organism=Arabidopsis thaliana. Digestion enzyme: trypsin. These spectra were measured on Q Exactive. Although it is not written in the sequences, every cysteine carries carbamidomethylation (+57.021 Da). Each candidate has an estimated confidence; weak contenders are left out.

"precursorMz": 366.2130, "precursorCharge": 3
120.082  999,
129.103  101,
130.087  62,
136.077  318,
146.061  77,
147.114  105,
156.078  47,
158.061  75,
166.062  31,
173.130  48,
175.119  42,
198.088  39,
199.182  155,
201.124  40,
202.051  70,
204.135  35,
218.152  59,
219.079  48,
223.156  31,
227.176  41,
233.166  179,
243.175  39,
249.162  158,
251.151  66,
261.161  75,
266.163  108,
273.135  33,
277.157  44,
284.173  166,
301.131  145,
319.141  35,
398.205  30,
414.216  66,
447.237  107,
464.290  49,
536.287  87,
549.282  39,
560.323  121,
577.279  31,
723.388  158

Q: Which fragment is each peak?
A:
147.114 y1 +K
284.173 y2 +H
447.237 y3 +Y
560.323 y4 +L
723.388 y5 +Y
261.161 b2 +FL
129.103 y1-H2O
130.087 y1-NH3
266.163 y2-H2O
233.166 a2
199.182 int. LL-CO
227.176 int. LL
249.162 int. LY-CO
273.135 int. YH-CO
277.157 int. LY
301.131 int. YH
414.216 int. LYH
577.279 int. YLYH
120.082 Imm-F
136.077 Imm-Y

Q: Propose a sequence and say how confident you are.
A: FLLYLYHK (99%)